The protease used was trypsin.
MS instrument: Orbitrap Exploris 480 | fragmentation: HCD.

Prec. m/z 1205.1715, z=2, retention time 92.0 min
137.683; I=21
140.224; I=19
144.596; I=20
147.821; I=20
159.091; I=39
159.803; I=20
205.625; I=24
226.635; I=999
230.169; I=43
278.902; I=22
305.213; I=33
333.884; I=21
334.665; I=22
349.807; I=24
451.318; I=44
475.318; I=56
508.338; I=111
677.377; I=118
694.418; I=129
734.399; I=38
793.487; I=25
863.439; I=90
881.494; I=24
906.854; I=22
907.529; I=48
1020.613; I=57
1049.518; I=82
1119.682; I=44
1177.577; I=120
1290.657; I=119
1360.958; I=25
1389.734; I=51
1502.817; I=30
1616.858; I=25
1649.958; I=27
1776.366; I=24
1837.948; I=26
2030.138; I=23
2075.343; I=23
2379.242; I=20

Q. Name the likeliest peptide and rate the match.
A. [+304.2071]-GLSDGEWQLVLNVWGK[+304.2071] - very strong

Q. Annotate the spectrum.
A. 451.318 -> y1 | 508.338 -> y2 | 694.418 -> y3 | 793.487 -> y4 | 907.529 -> y5 | 1020.613 -> y6 | 1119.682 -> y7 | 475.318 -> b2 | 677.377 -> b4 | 734.399 -> b5 | 863.439 -> b6 | 1049.518 -> b7 | 1177.577 -> b8 | 1290.657 -> b9 | 1389.734 -> b10 | 1502.817 -> b11 | 1616.858 -> b12 | 159.091 -> immonium W | 305.213 -> cleaved tag

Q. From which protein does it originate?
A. Myoglobin (Mb, P04247), residues 2 to 17.